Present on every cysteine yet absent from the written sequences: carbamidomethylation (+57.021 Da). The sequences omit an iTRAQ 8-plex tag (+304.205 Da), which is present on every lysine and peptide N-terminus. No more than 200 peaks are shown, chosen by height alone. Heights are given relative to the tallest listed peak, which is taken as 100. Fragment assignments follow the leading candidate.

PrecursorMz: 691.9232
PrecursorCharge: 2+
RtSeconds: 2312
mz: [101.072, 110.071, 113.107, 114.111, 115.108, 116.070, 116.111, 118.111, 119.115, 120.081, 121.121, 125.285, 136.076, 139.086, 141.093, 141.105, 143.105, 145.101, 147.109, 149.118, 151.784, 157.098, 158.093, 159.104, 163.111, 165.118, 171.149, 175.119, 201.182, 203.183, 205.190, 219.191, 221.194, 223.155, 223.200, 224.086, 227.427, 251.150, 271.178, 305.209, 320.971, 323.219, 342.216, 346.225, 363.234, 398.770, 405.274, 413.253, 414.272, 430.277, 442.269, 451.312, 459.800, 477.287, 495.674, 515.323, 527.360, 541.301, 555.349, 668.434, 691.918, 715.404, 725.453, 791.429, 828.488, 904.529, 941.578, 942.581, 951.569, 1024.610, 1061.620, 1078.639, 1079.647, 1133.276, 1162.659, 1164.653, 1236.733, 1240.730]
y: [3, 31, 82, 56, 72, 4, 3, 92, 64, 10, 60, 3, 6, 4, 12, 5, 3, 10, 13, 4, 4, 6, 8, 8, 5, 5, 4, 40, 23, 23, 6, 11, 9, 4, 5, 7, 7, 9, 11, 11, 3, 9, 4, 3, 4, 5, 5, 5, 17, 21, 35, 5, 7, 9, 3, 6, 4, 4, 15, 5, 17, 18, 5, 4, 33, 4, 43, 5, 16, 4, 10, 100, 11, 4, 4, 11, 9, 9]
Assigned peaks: 118.11 reporter, 113.11 reporter, 115.11 reporter, 119.12 reporter, 121.12 reporter, 114.11 reporter, 941.58 y9+, 175.12 y1+, 442.27 b1+, 828.49 y8+, 110.07 imm. H, 430.28 y4+, 715.40 y7+, 691.92 precursor++, 414.27 a1+, 555.35 b2+, 305.21 intact tag, 271.18 y2-NH3+, 477.29 b6++, 158.09 y1-NH3+, 157.10 int(GV), 942.58 y9+ isotope, 413.25 y4-NH3+, 668.43 b3+, 725.45 b4+, 1024.61 b7+, 342.22 y3-NH3+, 527.36 a2+, 541.30 y5-H2O+, 116.11 reporter
Proposed sequence: HLLGVEAALR [99%]
Monoisotopic mass: 1381.8348 Da
Precursor mass error: -2.2 ppm
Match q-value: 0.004
Protein: Ras GTPase-activating protein 4B (LOC102184306, A0A452G8W3)
Location: 732-741
Precursor neutral mass: 1381.832 Da

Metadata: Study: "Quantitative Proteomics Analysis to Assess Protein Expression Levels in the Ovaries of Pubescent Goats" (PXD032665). Derived from Capra hircus. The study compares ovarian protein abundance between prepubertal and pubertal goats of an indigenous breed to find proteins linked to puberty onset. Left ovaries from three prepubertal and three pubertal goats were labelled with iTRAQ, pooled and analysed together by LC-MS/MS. Recorded for this sample: strain: Anhui white goat; material: ovary; itraq mix: prepubertal and pubertal ovaries. Protease: trypsin. Data were collected on Q Exactive HF.